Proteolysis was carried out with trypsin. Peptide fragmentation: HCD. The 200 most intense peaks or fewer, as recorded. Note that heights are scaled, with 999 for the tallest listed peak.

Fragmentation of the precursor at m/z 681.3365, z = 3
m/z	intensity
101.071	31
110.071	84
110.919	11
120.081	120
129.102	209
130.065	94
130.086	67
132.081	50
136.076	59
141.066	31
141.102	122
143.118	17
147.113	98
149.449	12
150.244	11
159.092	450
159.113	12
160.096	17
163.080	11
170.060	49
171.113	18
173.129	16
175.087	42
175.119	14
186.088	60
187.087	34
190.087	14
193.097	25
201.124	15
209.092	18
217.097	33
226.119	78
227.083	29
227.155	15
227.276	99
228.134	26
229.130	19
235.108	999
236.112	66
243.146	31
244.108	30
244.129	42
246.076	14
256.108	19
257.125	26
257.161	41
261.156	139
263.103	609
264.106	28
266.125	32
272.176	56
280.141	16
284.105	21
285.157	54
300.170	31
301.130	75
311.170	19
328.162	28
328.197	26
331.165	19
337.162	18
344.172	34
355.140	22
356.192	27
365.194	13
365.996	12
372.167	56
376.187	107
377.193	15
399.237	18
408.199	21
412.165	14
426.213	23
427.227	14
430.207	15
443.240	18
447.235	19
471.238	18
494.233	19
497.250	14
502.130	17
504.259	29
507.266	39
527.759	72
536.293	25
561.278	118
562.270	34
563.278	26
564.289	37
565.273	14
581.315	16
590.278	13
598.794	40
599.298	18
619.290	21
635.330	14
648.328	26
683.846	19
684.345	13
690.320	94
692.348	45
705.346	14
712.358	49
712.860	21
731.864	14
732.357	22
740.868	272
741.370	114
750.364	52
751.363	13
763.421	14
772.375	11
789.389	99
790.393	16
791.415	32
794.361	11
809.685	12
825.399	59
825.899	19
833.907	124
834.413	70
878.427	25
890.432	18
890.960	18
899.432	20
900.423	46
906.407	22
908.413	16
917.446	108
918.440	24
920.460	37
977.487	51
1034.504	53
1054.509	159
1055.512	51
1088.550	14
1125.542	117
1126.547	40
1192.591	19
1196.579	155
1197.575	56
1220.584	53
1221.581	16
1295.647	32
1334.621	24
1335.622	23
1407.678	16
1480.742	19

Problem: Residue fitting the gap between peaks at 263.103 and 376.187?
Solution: That is a gap of 113.084, so it matches leucine or isoleucine (L/I) (residue mass 113.084).

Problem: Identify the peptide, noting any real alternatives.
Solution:
1. DFLWGGAVAAHQVEGGWNK, high, 99%

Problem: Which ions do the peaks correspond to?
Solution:
- immonium Q, 101.07
- immonium H, 110.07
- immonium F, 120.08
- y1-H2O, 129.10
- y1-NH3, 130.09
- internal-AV-CO, 143.12
- y1, 147.11
- immonium W, 159.09
- immonium W 13C, 160.10
- internal-AV, 171.11
- internal-GGA, 186.09
- internal-QV, 228.13
- a2, 235.11
- a2 13C, 236.11
- y2-H2O, 243.15
- internal-WG, 244.11
- y2-NH3, 244.13
- y2, 261.16
- b2, 263.10
- b2 13C, 264.11
- internal-HQ, 266.13
- internal-LW-CO, 272.18
- internal-AAH, 280.14
- internal-GGAV, 285.16
- internal-LW, 300.17
- internal-WN, 301.13
- internal-AHQ, 337.16
- internal-HQV, 365.19
- internal-WGGA, 372.17
- b3, 376.19
- b3 13C, 377.19
- internal-AAHQ, 408.20
- y3-NH3, 430.21
- y3, 447.24
- internal-HQVE, 494.23
- y4, 504.26
- y9++, 527.76
- y5, 561.28
- b4, 562.27
- y11-NH3++, 590.28
- y11++, 598.79
- y11++ 13C, 599.30
- b5, 619.29
- y12++, 648.33
- y13++, 683.85
- y13++ 13C, 684.35
- y6, 690.32
- y14++, 712.36
- y14++ 13C, 712.86
- y15-H2O++, 731.86
- b14-H2O++, 732.36
- y15++, 740.87
- y15++ 13C, 741.37
- y7, 789.39
- y7 13C, 790.39
- y16-NH3++, 825.40
- y16-NH3++ 13C, 825.90
- y16++, 833.91
- y16++ 13C, 834.41
- b9-H2O, 899.43
- y8-NH3, 900.42
- b9, 917.45
- y9, 1054.51
- y9 13C, 1055.51
- b11, 1125.54
- b11 13C, 1126.55
- y11, 1196.58
- y11 13C, 1197.58
- y12, 1295.65
- y15, 1480.74

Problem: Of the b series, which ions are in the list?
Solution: b2, b3, b4, b5, b9 and b11.

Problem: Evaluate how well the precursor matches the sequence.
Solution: Expected m/z 681.3341; deviation +3.5 ppm.

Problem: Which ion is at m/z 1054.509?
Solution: m/z 1054.509, ion y9, the last 9 residues (HQVEGGWNK), charge 1+.

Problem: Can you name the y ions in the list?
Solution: y1, y2, y3, y4, y5, y6, y7, y9, y11, y12, y13, y14, y15 and y16.